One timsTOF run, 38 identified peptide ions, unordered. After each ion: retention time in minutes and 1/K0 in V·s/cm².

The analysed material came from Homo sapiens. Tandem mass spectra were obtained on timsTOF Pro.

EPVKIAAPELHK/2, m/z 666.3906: 38.4 min, 1/K0 0.997
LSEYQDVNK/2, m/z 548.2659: 23.9 min, 1/K0 0.885
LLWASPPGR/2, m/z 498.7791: 51.2 min, 1/K0 0.817
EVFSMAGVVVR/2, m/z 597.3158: 64.5 min, 1/K0 0.927
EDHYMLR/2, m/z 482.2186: 23.8 min, 1/K0 0.829
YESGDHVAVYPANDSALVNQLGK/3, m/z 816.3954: 59.3 min, 1/K0 0.922
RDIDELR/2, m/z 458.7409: 24.8 min, 1/K0 0.804
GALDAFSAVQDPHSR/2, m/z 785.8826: 49.5 min, 1/K0 1.100
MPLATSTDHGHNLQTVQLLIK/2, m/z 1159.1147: 60.3 min, 1/K0 1.352
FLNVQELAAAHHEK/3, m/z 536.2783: 43.3 min, 1/K0 0.875
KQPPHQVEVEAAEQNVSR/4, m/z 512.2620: 27.5 min, 1/K0 0.843
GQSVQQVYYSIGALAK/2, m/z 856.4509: 70.4 min, 1/K0 1.098
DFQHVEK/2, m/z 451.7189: 14.9 min, 1/K0 0.813
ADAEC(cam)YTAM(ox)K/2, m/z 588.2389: 19.3 min, 1/K0 0.876
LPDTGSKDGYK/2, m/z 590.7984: 18.0 min, 1/K0 0.929
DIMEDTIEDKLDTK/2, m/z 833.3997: 59.3 min, 1/K0 1.087
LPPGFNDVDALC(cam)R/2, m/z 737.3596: 62.7 min, 1/K0 0.997
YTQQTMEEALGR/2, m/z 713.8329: 42.3 min, 1/K0 0.991
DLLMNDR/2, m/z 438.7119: 38.0 min, 1/K0 0.799
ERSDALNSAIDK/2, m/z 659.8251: 25.9 min, 1/K0 0.933
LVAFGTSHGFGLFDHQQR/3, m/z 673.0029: 60.8 min, 1/K0 0.967
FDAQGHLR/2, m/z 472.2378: 21.8 min, 1/K0 0.832
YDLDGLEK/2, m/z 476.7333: 43.3 min, 1/K0 0.841
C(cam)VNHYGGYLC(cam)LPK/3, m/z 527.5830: 47.1 min, 1/K0 0.828
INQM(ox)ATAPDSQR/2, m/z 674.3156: 18.7 min, 1/K0 0.920
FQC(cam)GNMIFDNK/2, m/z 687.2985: 49.7 min, 1/K0 0.967
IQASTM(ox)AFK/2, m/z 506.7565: 28.4 min, 1/K0 0.830
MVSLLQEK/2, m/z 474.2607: 43.7 min, 1/K0 0.827
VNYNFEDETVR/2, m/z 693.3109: 45.2 min, 1/K0 0.974
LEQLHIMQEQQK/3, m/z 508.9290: 37.9 min, 1/K0 0.771
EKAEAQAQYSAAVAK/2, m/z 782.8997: 23.6 min, 1/K0 1.029
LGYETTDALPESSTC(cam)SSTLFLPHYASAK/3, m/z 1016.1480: 72.4 min, 1/K0 1.144
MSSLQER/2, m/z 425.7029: 14.7 min, 1/K0 0.790
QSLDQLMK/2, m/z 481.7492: 42.4 min, 1/K0 0.840
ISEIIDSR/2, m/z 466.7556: 33.7 min, 1/K0 0.813
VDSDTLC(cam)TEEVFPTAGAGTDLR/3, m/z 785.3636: 69.7 min, 1/K0 1.045
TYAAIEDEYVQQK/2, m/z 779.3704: 45.4 min, 1/K0 1.042
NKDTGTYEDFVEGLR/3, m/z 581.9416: 57.2 min, 1/K0 0.870